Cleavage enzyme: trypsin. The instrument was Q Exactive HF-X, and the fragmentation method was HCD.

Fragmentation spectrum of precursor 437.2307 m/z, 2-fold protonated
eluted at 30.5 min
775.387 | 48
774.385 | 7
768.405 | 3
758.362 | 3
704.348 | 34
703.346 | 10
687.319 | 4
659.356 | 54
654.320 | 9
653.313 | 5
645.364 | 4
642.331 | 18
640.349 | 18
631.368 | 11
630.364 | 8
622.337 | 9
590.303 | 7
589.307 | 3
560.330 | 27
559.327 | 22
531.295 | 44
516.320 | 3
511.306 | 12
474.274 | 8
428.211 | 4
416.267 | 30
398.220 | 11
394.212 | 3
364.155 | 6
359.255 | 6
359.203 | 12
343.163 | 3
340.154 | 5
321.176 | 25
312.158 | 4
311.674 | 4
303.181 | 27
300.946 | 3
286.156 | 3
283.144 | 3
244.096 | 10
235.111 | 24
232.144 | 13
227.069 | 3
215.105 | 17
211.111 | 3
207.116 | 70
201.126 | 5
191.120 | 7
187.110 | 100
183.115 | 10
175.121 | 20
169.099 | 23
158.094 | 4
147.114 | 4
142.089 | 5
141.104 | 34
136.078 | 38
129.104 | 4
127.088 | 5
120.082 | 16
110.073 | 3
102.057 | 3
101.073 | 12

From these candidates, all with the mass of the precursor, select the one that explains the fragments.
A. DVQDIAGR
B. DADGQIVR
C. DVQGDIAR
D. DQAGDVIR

A; DVQDIAGR. Totals of matched b and y ions: 8 for A, 1 for B, 6 for C and 4 for D.

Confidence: 0.99
Labelled peaks: a2 at 187.110; y6 at 659.356; y5 at 531.295; y4 at 416.267; y3 at 303.181; y6-H2O^2 at 321.176; y1 at 175.121; y6-NH3 at 642.331; b2 at 215.105; y2 at 232.144; imm(Q) at 101.073; y1-NH3 at 158.094; y3-NH3 at 286.156; b3 at 343.163
Likely also present: SFEIGGHK/2 at m/z 437.73, with y1 at 147.114; b2 at 235.111; b3 at 364.155; y4 at 398.220; y5 at 511.306; y6 at 640.349